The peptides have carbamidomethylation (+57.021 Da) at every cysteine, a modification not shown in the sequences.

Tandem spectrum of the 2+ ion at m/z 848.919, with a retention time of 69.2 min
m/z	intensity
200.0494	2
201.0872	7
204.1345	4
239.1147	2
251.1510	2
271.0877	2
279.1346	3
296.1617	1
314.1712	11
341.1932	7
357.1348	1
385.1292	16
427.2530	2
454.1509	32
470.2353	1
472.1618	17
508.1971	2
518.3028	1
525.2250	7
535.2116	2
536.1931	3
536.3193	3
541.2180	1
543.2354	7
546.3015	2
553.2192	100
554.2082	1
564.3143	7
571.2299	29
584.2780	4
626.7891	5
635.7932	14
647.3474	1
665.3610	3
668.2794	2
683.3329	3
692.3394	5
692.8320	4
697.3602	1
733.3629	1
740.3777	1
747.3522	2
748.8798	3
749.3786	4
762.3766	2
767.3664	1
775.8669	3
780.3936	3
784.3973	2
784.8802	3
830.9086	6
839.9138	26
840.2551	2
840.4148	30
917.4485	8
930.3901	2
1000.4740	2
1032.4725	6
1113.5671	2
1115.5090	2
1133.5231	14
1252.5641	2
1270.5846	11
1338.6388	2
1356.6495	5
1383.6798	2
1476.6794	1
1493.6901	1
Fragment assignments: y2+ 204.1345, y3+ 341.1932, y4+ 470.2353, y5+ 584.2780, y6+ 697.3602, y8+ 917.4485, y9+ 1032.4725, y10+ 1133.5231, y11+ 1270.5846, y11++ 635.7932, y12+ 1383.6798, y12++ 692.3394, y13++ 748.8798, y14++ 784.3973, b2+ 201.0872, b3+ 314.1712, b4+ 427.2530, b5+ 564.3143, b6+ 665.3610, b7+ 780.3936, b9+ 1000.4740, b10+ 1113.5671, b12+ 1356.6495, b13+ 1493.6901, b13++ 747.3522, b14++ 775.8669, y10-H2O+ 1115.5090, y11-H2O+ 1252.5641, y11-H2O++ 626.7891, y12-H2O++ 683.3329, b3-H2O+ 296.1617, b5-H2O+ 546.3015, b6-H2O+ 647.3474, b7-H2O+ 762.3766, b12-H2O+ 1338.6388, b13-NH3+ 1476.6794, a5+ 536.3193, precursor-H2O++ 839.9138, precursor-NH3++ 840.4148, internal HT 239.1147, internal LH 251.1510, y13++ 13C 749.3786
Putative peptide: EALLHTDGYINEHGK, 99%
PTMs: none
Molecular formula: C74H113N21O25
Theoretical neutral mass: 1695.8216 Da
Bonds covered: 13 of 14
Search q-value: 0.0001

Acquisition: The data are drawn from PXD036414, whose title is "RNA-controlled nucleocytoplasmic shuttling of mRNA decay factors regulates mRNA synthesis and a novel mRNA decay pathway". The sample was obtained from Saccharomyces cerevisiae. FLAG-tagged Xrn1 interactome affinity purified from yeast, separated by SDS-PAGE, in-gel trypsin digestion, LC-MS/MS on Q Exactive. Experimental condition: treatment: anti-FLAG pull-down (bait Xrn1-FLAG); extract: SDS-PAGE in-gel tryptic digest. Digestion protease: trypsin. Fragmentation was carried out by HCD, with Q Exactive as the instrument.